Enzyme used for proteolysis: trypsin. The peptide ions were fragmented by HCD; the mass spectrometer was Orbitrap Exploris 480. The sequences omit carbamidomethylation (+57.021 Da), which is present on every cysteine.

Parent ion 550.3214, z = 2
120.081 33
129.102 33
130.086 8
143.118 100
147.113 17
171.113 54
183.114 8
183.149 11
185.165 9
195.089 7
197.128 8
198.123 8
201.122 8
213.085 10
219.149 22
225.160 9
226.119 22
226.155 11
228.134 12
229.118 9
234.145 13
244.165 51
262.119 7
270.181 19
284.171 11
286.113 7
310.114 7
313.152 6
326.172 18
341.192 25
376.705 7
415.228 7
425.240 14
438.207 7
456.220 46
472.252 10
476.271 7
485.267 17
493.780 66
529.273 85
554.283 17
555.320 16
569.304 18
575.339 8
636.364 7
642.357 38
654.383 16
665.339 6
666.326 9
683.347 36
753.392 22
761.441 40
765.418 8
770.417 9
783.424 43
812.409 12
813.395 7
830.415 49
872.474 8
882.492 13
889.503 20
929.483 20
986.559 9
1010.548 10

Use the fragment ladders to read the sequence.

A neutral mass of 1098.628 Da follows from the precursor at m/z 550.3214 with charge 2+.

y ladder, starting at 19.018 for water plus a proton, read from the C-terminus:
y1 147.113: +128.095 = K
y2 234.145: +87.032 = S
y4 476.271: +242.126 = a gap that fits E + L/I, or K + N (order open)
y5 575.339: +99.068 = V
y7 761.441: +186.102 = a gap that fits S + V (order open)
y8 889.503: +128.062 = Q
y9 986.559: +97.056 = P
Mass difference, last y ion to MH+: 113.08 = L/I

These steps get as far as LPQ[186.102]V[242.126]SK, leaving the gaps open. L stands for leucine or isoleucine, which have the same mass.

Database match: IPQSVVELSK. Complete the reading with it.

Gap 186.102 -> SV (186.100)
Gap 242.126 -> EL (242.127)
The whole peptide comes to 1098.628 Da, against 1098.628 measured.

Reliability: high, 99%
Assignments: y1-H2O = 129.102 | y1-NH3 = 130.086 | y1 = 147.113 | a2 = 183.149 | y2 = 234.145 | y4 = 476.271 | y9-NH3^2+ = 485.267 | y9^2+ = 493.780 | y5 = 575.339 | y7 = 761.441 | y8-NH3 = 872.474 | y8 = 889.503 | y9 = 986.559